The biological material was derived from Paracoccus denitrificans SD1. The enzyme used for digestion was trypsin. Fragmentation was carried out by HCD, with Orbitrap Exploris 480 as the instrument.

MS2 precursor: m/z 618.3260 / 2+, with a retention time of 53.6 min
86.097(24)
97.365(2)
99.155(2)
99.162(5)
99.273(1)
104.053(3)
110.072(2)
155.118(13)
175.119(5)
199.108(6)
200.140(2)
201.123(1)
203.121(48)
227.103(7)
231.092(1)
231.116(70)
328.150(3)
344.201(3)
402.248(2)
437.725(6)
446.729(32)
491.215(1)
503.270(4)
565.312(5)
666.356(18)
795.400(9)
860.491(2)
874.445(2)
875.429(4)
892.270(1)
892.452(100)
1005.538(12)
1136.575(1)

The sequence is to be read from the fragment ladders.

The precursor, m/z 618.3260 with charge state 2+, has neutral mass 1234.637 Da.

With water plus a proton (19.018) as the starting point, the y ladder from the C-terminus reads:
y1 175.119: +156.101 = R
y3 402.248: +227.129 = maybe A + R, or L/I + N, or Q + V; order not shown
y4 565.312: +163.064 = Y
y5 666.356: +101.044 = T
y6 795.400: +129.044 = E
y7 892.452: +97.052 = P
y8 1005.538: +113.086 = L/I
y9 1136.575: +131.037 = M
Taking the last y ion from MH+ leaves 99.07 = V

Series: b; read from: N-terminus; start: a proton (1.007):
b2 231.116: +230.109 = maybe E + T, or M + V; order not shown
b3 344.201: +113.085 = L/I

Result: VMLPETY<227.129>R, incomplete where a mass is shown. L is written for L/I.

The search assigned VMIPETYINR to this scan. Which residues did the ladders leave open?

227.129 Da is IN, whose residues add up to 227.127.
Whole peptide: calculated 1234.638 Da, measured 1234.637.

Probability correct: 0.99
Ions assigned:
immonium L/I	86.10
immonium M	104.05
y1	175.12
internal-PE-CO	199.11
a2	203.12
internal-PE	227.10
b2	231.12
internal-PET	328.15
b3	344.20
y3	402.25
y7-H2O++	437.73
y7++	446.73
internal-PETY	491.22
y8++	503.27
y4	565.31
y5	666.36
y6	795.40
y7-H2O	874.45
y7-NH3	875.43
y7	892.45
y8	1005.54
y9	1136.58